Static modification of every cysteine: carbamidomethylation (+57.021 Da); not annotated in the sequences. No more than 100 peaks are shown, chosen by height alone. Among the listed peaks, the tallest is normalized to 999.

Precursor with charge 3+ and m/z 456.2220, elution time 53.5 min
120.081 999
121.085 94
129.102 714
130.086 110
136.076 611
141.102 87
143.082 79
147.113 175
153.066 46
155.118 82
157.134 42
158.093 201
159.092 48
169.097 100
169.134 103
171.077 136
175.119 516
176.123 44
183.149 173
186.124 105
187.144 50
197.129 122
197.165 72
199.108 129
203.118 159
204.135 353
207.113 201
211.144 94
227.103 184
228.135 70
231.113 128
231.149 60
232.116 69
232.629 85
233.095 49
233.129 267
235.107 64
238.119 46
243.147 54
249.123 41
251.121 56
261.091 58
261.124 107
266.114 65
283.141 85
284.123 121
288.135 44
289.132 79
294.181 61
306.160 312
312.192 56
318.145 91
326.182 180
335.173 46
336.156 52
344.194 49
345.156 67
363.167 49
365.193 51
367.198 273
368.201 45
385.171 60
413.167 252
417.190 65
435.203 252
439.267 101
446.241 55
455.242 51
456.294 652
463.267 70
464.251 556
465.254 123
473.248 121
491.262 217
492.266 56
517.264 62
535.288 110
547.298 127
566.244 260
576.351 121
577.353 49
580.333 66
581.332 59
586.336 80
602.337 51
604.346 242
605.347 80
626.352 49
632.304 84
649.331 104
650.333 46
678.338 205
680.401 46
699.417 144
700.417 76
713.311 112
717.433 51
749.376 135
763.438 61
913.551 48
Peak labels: y(1) +R at 175.119, y(2) +M at 306.160, y(3) +E at 435.203, y(4) +M at 566.244, y(5) +F at 713.311, y(1)-NH3 at 158.093, y(2)-NH3 at 289.132, y(3)-H2O at 417.190, y(6)-NH3++ at 413.167, int. PEG-H2O at 266.114, int. PEG at 284.123, immonium F at 120.081, immonium F 13C at 121.085, y(1) 13C at 176.123
Best candidate: KIPEGEFMEMR
Conf.: 0.99
Other possibilities: none
PTMs: none | Monoisotopic mass: 1365.6421 Da | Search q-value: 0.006 | Source protein: Glutamate mutase epsilon subunit (glmE, Q73KI2) | Precursor neutral mass: 1365.644 Da | Order not fixed by the main ion series: K1-E6

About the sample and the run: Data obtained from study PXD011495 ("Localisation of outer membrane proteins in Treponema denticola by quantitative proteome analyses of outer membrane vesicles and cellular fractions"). Sample source (organism): Treponema denticola ATCC 35405. Sample conditions: strain: ATCC 35405. The digestion used trypsin. The mass spectrometer used was Q Exactive, with HCD as the fragmentation method.